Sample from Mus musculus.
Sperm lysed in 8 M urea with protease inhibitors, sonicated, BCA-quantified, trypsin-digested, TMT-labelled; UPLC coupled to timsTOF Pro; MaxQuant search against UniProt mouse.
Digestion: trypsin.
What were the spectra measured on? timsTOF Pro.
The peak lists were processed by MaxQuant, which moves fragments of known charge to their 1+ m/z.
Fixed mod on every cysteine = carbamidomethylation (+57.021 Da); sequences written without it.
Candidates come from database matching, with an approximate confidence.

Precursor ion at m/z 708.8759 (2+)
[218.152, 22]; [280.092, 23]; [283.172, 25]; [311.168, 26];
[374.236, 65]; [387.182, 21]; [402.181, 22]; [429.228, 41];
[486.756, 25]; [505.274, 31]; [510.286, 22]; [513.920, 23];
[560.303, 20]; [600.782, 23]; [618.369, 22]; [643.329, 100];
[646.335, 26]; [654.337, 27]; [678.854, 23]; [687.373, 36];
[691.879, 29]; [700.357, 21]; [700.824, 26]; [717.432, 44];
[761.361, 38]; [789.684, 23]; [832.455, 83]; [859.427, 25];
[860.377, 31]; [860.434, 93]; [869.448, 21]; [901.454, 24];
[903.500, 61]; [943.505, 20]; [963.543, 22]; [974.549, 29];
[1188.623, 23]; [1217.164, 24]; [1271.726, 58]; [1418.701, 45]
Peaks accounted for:
y2 +AK	218.152
y4 +GV	374.236
y5 +M	505.274
y6 +I	618.369
y7 +V	717.432
y8 +D	832.455
y9 +A	903.500
y10 +A	974.549
y13-18^2	643.329
b3-18	311.168
p-17^2	700.357
Suggested sequence: INTNAADVIMGVAK
Assignment confidence: 99%
Mods: none | Monoisotopic mass: 1415.7442 Da | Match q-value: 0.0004 | Organism: Mus musculus | Peptide ends: one end was not made by the enzyme